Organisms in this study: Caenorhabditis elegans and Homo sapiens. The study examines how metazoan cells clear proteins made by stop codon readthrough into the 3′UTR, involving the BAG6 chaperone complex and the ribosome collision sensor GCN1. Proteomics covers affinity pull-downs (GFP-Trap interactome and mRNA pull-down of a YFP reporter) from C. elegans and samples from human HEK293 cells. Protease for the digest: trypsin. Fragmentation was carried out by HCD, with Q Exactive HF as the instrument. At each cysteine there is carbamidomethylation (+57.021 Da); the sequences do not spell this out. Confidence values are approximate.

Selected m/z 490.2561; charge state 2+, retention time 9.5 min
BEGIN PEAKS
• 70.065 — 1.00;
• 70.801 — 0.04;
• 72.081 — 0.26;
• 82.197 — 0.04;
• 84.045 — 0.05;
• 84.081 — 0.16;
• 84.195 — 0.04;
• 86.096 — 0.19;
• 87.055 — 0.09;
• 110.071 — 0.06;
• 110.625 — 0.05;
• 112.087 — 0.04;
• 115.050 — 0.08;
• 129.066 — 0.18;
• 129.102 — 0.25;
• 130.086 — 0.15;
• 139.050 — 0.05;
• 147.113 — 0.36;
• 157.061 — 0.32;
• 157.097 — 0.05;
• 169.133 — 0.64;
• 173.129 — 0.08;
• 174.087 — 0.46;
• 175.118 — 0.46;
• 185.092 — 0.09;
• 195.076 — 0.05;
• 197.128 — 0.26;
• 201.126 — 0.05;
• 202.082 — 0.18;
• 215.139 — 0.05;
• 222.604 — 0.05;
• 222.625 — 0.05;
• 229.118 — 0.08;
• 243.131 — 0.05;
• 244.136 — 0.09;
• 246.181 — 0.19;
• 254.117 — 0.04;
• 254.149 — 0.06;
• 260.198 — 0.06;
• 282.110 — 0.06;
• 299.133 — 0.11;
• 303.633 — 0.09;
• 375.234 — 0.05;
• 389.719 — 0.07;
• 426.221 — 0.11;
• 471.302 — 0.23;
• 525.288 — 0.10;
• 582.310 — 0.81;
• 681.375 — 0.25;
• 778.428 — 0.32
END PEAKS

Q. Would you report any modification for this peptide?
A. The answer is no.

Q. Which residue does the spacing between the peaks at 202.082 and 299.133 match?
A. A residue mass of 97.053, that of proline (P), matches the observed gap of 97.051.

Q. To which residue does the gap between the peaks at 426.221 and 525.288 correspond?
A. Gap of 99.067 observed, consistent with residue mass 99.068 for valine (V).

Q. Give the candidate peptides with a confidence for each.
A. NSPVGVNHR
ID confidence: near certain, 99%

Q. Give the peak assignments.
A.
175.118: y1
426.221: y3
525.288: y4
582.310: y5
681.375: y6
778.428: y7
389.719: y7++
202.082: b2
299.133: b3
282.110: b3-NH3
87.055: a1
174.087: a2
129.102: VG-CO internal
157.097: VG internal
169.133: PV-CO internal
185.092: SP internal
197.128: PV internal
254.149: PVG internal
70.065: P immonium
72.081: V immonium
110.071: H immonium
112.087: R-NH3 immonium

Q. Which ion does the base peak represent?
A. The ion P immonium gives the peak at m/z 70.065; it corresponds to the immonium ion of proline.